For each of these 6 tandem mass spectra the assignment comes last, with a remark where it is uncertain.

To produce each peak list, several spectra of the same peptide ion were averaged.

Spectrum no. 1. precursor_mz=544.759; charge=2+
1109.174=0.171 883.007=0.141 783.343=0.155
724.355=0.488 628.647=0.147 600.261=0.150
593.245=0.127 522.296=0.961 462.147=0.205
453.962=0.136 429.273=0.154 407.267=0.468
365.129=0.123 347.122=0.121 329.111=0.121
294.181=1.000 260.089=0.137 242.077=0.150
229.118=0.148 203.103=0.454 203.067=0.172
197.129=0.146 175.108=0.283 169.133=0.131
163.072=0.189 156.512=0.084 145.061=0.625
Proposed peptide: TTPPVLDSDGS [90%]
Assigned peaks:
1109.174=0.171 [?] 883.007=0.141 [?] 783.343=0.155 [?]
724.355=0.488 [?] 628.647=0.147 [?] 600.261=0.150 [?]
593.245=0.127 [y6] 522.296=0.961 [internal-PPVLD] 462.147=0.205 [y5-H2O]
453.962=0.136 [?] 429.273=0.154 [?] 407.267=0.468 [internal-PPVL]
365.129=0.123 [y4] 347.122=0.121 [y4-H2O] 329.111=0.121 [?]
294.181=1.000 [internal-PPV] 260.089=0.137 [y3-H2O] 242.077=0.150 [?]
229.118=0.148 [?] 203.103=0.454 [b2] 203.067=0.172 [?]
197.129=0.146 [?] 175.108=0.283 [a2] 169.133=0.131 [?]
163.072=0.189 [y2] 156.512=0.084 [?] 145.061=0.625 [y2-H2O]

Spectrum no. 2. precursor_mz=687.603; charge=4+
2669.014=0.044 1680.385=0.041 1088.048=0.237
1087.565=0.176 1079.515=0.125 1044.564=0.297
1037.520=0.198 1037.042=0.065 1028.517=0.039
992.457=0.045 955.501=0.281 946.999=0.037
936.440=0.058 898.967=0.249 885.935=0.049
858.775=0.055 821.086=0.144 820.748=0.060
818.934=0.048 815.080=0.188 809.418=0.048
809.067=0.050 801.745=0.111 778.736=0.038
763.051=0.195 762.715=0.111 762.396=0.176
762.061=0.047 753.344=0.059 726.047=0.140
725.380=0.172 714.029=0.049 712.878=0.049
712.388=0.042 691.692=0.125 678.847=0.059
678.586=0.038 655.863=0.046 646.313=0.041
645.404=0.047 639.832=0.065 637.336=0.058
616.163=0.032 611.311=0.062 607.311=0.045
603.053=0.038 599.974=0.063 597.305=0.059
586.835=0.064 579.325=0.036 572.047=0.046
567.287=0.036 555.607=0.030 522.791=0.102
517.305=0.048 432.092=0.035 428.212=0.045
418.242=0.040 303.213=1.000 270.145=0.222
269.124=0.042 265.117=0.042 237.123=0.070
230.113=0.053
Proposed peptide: SSLGTQTYIC[Carbamidomethyl]NVNHKPSNTKVDKR [99%]
Assigned peaks:
2669.014=0.044 [?] 1680.385=0.041 [?] 1088.048=0.237 [y18 2+ isotope]
1087.565=0.176 [y18 2+] 1079.515=0.125 [?] 1044.564=0.297 [y9]
1037.520=0.198 [?] 1037.042=0.065 [y17 2+] 1028.517=0.039 [y17-NH3 2+]
992.457=0.045 [b18-H2O 2+] 955.501=0.281 [y16 2+] 946.999=0.037 [y16-NH3 2+]
936.440=0.058 [?] 898.967=0.249 [y15 2+] 885.935=0.049 [?]
858.775=0.055 [?] 821.086=0.144 [y21 3+ isotope] 820.748=0.060 [y21 3+]
818.934=0.048 [y14 2+] 815.080=0.188 [?] 809.418=0.048 [?]
809.067=0.050 [?] 801.745=0.111 [y20 3+] 778.736=0.038 [?]
763.051=0.195 [?] 762.715=0.111 [?] 762.396=0.176 [?]
762.061=0.047 [?] 753.344=0.059 [?] 726.047=0.140 [?]
725.380=0.172 [y18 3+] 714.029=0.049 [?] 712.878=0.049 [y12 2+ isotope]
712.388=0.042 [y12 2+] 691.692=0.125 [y17 3+] 678.847=0.059 [?]
678.586=0.038 [?] 655.863=0.046 [?] 646.313=0.041 [?]
645.404=0.047 [y5] 639.832=0.065 [?] 637.336=0.058 [y16 3+]
616.163=0.032 [?] 611.311=0.062 [?] 607.311=0.045 [?]
603.053=0.038 [?] 599.974=0.063 [?] 597.305=0.059 [?]
586.835=0.064 [y10 2+] 579.325=0.036 [?] 572.047=0.046 [?]
567.287=0.036 [?] 555.607=0.030 [?] 522.791=0.102 [y9 2+]
517.305=0.048 [y4] 432.092=0.035 [?] 428.212=0.045 [b5-H2O]
418.242=0.040 [y3] 303.213=1.000 [y2] 270.145=0.222 [b3-H2O]
269.124=0.042 [?] 265.117=0.042 [internal-TY] 237.123=0.070 [internal-TY-CO]
230.113=0.053 [internal-TQ]

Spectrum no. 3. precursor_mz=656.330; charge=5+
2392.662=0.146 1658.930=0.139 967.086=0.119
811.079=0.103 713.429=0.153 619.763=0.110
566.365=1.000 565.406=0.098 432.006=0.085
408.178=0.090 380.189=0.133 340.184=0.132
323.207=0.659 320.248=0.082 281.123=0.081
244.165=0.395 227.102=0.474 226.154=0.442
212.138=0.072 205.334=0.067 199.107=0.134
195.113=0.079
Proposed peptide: SC[Carbamidomethyl]DKTHTCPPC[Carbamidomethyl]PAPELLGGPSVFLFPPKPK [60%]
Assigned peaks:
2392.662=0.146 [?] 1658.930=0.139 [?] 967.086=0.119 [?]
811.079=0.103 [?] 713.429=0.153 [y6] 619.763=0.110 [?]
566.365=1.000 [y5] 565.406=0.098 [?] 432.006=0.085 [?]
408.178=0.090 [?] 380.189=0.133 [?] 340.184=0.132 [internal-PEL]
323.207=0.659 [internal-PPK] 320.248=0.082 [?] 281.123=0.081 [?]
244.165=0.395 [y2] 227.102=0.474 [?] 226.154=0.442 [y2-H2O]
212.138=0.072 [?] 205.334=0.067 [?] 199.107=0.134 [?]
195.113=0.079 [?]

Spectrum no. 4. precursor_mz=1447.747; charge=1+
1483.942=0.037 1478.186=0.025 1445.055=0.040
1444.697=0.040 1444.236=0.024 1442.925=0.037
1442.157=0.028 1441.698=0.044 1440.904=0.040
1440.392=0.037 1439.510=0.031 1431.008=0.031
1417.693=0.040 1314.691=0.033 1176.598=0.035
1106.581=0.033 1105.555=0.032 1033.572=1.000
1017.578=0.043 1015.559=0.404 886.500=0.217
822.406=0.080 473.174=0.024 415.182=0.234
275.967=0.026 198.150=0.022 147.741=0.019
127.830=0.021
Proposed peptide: TVAAPSVFIFPPSD [90%]
Assigned peaks:
1483.942=0.037 [?] 1478.186=0.025 [?] 1445.055=0.040 [?]
1444.697=0.040 [?] 1444.236=0.024 [?] 1442.925=0.037 [?]
1442.157=0.028 [?] 1441.698=0.044 [?] 1440.904=0.040 [?]
1440.392=0.037 [?] 1439.510=0.031 [?] 1431.008=0.031 [?]
1417.693=0.040 [?] 1314.691=0.033 [b13] 1176.598=0.035 [y11]
1106.581=0.033 [?] 1105.555=0.032 [y10] 1033.572=1.000 [b10]
1017.578=0.043 [?] 1015.559=0.404 [b10-H2O] 886.500=0.217 [b9]
822.406=0.080 [y7] 473.174=0.024 [?] 415.182=0.234 [y4]
275.967=0.026 [?] 198.150=0.022 [?] 147.741=0.019 [?]
127.830=0.021 [?]

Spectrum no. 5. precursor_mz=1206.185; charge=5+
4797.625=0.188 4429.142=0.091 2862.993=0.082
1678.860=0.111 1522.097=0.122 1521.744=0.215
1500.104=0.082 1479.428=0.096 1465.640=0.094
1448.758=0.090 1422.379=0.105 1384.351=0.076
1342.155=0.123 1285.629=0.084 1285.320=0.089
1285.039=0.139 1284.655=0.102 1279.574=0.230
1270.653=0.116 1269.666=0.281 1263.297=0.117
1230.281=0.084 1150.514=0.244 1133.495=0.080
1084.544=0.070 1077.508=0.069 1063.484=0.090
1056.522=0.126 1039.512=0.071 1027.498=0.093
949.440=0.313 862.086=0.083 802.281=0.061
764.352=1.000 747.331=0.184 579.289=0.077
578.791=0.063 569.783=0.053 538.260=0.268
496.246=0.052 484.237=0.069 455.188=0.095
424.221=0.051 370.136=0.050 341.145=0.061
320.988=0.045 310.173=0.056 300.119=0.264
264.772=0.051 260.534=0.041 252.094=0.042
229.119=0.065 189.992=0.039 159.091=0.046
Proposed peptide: GQPREPQVYTLPPSREEM[Oxidation]TKNQVSLTC[Carbamidomethyl]LVKGFYPSDIAVEWESNGQPENNYK [70%]; or GQPREPQVYTLP[Oxidation]PSREEMTKNQVSLTC[Carbamidomethyl]LVKGFYPSDIAVEWESNGQPENNYK [10%]; or GQPREPQVYTLPP[Oxidation]SREEMTKNQVSLTC[Carbamidomethyl]LVKGFYPSDIAVEWESNGQPENNYK [10%]
Positional isomers that this scan does not fully resolve.
Assigned peaks for the first candidate:
4797.625=0.188 [?] 4429.142=0.091 [?] 2862.993=0.082 [?]
1678.860=0.111 [?] 1522.097=0.122 [?] 1521.744=0.215 [?]
1500.104=0.082 [?] 1479.428=0.096 [?] 1465.640=0.094 [y12]
1448.758=0.090 [?] 1422.379=0.105 [?] 1384.351=0.076 [?]
1342.155=0.123 [?] 1285.629=0.084 [?] 1285.320=0.089 [?]
1285.039=0.139 [?] 1284.655=0.102 [?] 1279.574=0.230 [y11]
1270.653=0.116 [b11 isotope] 1269.666=0.281 [b11] 1263.297=0.117 [?]
1230.281=0.084 [?] 1150.514=0.244 [y10] 1133.495=0.080 [y10-NH3]
1084.544=0.070 [?] 1077.508=0.069 [?] 1063.484=0.090 [y9]
1056.522=0.126 [b18 2+] 1039.512=0.071 [?] 1027.498=0.093 [?]
949.440=0.313 [y8] 862.086=0.083 [?] 802.281=0.061 [?]
764.352=1.000 [y6] 747.331=0.184 [y6-NH3] 579.289=0.077 [b10 2+ isotope]
578.791=0.063 [b10 2+] 569.783=0.053 [b10-H2O 2+] 538.260=0.268 [y4]
496.246=0.052 [?] 484.237=0.069 [internal-PSDIA] 455.188=0.095 [internal-PENN]
424.221=0.051 [y3] 370.136=0.050 [?] 341.145=0.061 [internal-PEN]
320.988=0.045 [?] 310.173=0.056 [y2] 300.119=0.264 [internal-PSD]
264.772=0.051 [?] 260.534=0.041 [?] 252.094=0.042 [?]
229.119=0.065 [internal-DI] 189.992=0.039 [?] 159.091=0.046 [imm. W]

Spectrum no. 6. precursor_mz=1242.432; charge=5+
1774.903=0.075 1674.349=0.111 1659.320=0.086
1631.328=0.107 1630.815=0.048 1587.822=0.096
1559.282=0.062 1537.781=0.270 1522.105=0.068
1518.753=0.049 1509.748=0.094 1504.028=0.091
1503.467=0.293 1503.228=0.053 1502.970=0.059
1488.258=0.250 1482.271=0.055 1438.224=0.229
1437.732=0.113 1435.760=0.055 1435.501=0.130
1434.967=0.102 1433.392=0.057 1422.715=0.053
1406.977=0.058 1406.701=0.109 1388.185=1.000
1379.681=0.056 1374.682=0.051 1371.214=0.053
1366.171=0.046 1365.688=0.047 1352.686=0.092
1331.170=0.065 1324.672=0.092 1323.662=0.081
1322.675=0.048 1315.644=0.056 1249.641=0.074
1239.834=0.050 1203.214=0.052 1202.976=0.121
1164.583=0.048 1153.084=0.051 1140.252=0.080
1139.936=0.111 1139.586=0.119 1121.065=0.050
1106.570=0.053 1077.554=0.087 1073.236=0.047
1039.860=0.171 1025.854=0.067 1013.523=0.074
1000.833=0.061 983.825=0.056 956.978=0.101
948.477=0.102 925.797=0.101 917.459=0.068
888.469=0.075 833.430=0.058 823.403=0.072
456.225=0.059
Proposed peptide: TVSWNSGALTSGVHTFPAVLQSSGLYSLSSVVTVPSSSLGTQTYIC[Carbamidomethyl]NVNHKPSNTKVDK [90%]
Assigned peaks:
1774.903=0.075 [?] 1674.349=0.111 [y31 2+] 1659.320=0.086 [b33-NH3 2+]
1631.328=0.107 [y30 2+ isotope] 1630.815=0.048 [y30 2+] 1587.822=0.096 [?]
1559.282=0.062 [b31-NH3 2+] 1537.781=0.270 [y28 2+] 1522.105=0.068 [?]
1518.753=0.049 [?] 1509.748=0.094 [b30-NH3 2+] 1504.028=0.091 [?]
1503.467=0.293 [?] 1503.228=0.053 [?] 1502.970=0.059 [?]
1488.258=0.250 [y27 2+] 1482.271=0.055 [?] 1438.224=0.229 [y26 2+ isotope]
1437.732=0.113 [y26 2+] 1435.760=0.055 [?] 1435.501=0.130 [?]
1434.967=0.102 [?] 1433.392=0.057 [?] 1422.715=0.053 [b28-NH3 2+]
1406.977=0.058 [?] 1406.701=0.109 [?] 1388.185=1.000 [y25 2+]
1379.681=0.056 [b14-H2O] 1374.682=0.051 [b27 2+] 1371.214=0.053 [?]
1366.171=0.046 [b27-NH3 2+] 1365.688=0.047 [b27-H2O 2+] 1352.686=0.092 [?]
1331.170=0.065 [b26 2+] 1324.672=0.092 [?] 1323.662=0.081 [?]
1322.675=0.048 [?] 1315.644=0.056 [?] 1249.641=0.074 [b25 2+]
1239.834=0.050 [?] 1203.214=0.052 [?] 1202.976=0.121 [?]
1164.583=0.048 [b23 2+] 1153.084=0.051 [?] 1140.252=0.080 [?]
1139.936=0.111 [?] 1139.586=0.119 [?] 1121.065=0.050 [b22 2+]
1106.570=0.053 [?] 1077.554=0.087 [b21 2+] 1073.236=0.047 [?]
1039.860=0.171 [?] 1025.854=0.067 [?] 1013.523=0.074 [b20 2+]
1000.833=0.061 [?] 983.825=0.056 [?] 956.978=0.101 [b19 2+]
948.477=0.102 [b19-NH3 2+] 925.797=0.101 [y25 3+] 917.459=0.068 [?]
888.469=0.075 [y8] 833.430=0.058 [?] 823.403=0.072 [b16 2+]
456.225=0.059 [b4-H2O]

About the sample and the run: Precursors were fragmented using HCD.